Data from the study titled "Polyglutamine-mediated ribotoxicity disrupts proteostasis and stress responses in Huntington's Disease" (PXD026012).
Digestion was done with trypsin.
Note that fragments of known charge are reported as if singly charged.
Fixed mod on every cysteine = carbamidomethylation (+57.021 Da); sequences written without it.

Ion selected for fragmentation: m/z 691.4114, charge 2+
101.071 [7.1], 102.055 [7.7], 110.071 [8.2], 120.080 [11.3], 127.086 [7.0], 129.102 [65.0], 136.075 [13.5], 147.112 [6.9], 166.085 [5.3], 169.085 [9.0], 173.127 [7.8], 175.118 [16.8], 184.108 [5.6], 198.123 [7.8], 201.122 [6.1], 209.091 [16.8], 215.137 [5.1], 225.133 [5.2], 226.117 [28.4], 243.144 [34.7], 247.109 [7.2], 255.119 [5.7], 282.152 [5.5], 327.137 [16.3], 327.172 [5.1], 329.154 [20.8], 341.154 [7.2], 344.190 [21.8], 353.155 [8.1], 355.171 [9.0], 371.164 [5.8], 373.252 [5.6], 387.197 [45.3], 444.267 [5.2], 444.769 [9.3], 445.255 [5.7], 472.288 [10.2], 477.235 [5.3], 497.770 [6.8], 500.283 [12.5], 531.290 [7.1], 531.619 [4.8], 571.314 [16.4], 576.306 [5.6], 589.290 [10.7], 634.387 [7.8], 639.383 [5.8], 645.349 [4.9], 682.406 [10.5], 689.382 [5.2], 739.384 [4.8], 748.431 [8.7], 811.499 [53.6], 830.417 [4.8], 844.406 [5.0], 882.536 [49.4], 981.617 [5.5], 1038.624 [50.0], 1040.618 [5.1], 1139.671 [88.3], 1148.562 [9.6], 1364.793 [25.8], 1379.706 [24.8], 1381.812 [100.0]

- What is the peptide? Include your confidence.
  NKTGVAPIIDVVR (99%)

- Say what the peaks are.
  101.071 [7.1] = ?, 102.055 [7.7] = ?, 110.071 [8.2] = ?, 120.080 [11.3] = ?, 127.086 [7.0] = ?, 129.102 [65.0] = ?, 136.075 [13.5] = ?, 147.112 [6.9] = ?, 166.085 [5.3] = ?, 169.085 [9.0] = ?, 173.127 [7.8] = ?, 175.118 [16.8] = y1+, 184.108 [5.6] = ?, 198.123 [7.8] = ?, 201.122 [6.1] = ?, 209.091 [16.8] = ?, 215.137 [5.1] = ?, 225.133 [5.2] = b2-H2O+, 226.117 [28.4] = b2-NH3+, 243.144 [34.7] = b2+, 247.109 [7.2] = ?, 255.119 [5.7] = ?, 282.152 [5.5] = ?, 327.137 [16.3] = ?, 327.172 [5.1] = ?, 329.154 [20.8] = ?, 341.154 [7.2] = ?, 344.190 [21.8] = b3+, 353.155 [8.1] = ?, 355.171 [9.0] = ?, 371.164 [5.8] = ?, 373.252 [5.6] = y3+, 387.197 [45.3] = ?, 444.267 [5.2] = ?, 444.769 [9.3] = ?, 445.255 [5.7] = ?, 472.288 [10.2] = a5+, 477.235 [5.3] = ?, 497.770 [6.8] = ?, 500.283 [12.5] = b5+, 531.290 [7.1] = ?, 531.619 [4.8] = ?, 571.314 [16.4] = b6+, 576.306 [5.6] = ?, 589.290 [10.7] = ?, 634.387 [7.8] = y12++, 639.383 [5.8] = ?, 645.349 [4.9] = ?, 682.406 [10.5] = prec-H2O++, 689.382 [5.2] = ?, 739.384 [4.8] = ?, 748.431 [8.7] = ?, 811.499 [53.6] = y7+, 830.417 [4.8] = ?, 844.406 [5.0] = ?, 882.536 [49.4] = y8+, 981.617 [5.5] = ?, 1038.624 [50.0] = y10+, 1040.618 [5.1] = ?, 1139.671 [88.3] = y11+, 1148.562 [9.6] = ?, 1364.793 [25.8] = ?, 1379.706 [24.8] = ?, 1381.812 [100.0] = prec+

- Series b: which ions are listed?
  b2, b3, b5 and b6.

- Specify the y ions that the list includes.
  y1, y3, y7, y8, y10, y11 and y12.